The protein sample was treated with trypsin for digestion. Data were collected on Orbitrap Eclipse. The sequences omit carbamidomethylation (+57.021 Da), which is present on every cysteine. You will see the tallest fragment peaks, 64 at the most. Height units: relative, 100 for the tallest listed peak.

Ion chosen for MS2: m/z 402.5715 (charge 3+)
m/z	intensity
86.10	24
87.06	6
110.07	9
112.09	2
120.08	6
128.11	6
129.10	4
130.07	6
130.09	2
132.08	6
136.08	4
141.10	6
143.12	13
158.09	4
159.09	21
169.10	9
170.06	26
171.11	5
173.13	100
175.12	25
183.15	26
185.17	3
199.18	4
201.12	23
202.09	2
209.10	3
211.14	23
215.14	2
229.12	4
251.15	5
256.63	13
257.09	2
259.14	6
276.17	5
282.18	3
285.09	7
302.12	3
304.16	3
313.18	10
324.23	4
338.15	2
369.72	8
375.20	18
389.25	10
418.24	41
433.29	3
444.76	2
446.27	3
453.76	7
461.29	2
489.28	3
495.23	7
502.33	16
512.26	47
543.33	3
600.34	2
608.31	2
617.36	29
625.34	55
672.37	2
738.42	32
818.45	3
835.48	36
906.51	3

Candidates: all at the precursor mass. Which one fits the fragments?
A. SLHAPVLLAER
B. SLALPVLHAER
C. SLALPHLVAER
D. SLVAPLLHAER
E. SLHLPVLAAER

Final answer: D, SLVAPLLHAER.

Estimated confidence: 0.99
Peaks accounted for:
86.10	imm L/I
110.07	imm H
112.09	imm R-NH3
141.10	int. AP-CO
143.12	int. VA-CO
158.09	y1-NH3+
169.10	int. AP
171.11	int. VA
173.13	a2+
175.12	y1+
183.15	int. PL-CO
201.12	b2+
209.10	int. HA
211.14	int. PL
251.15	int. LH
256.63	y4++
282.18	b3-H2O+
304.16	y2+
313.18	y5++
324.23	int. PLL
338.15	int. HAE
369.72	y6++
375.20	y3+
418.24	y7++
444.76	y8-H2O++
453.76	y8++
461.29	int. PLLH
495.23	y4-NH3+
512.26	y4+
608.31	y5-NH3+
625.34	y5+
738.42	y6+
818.45	y7-NH3+
835.48	y7+
906.51	y8+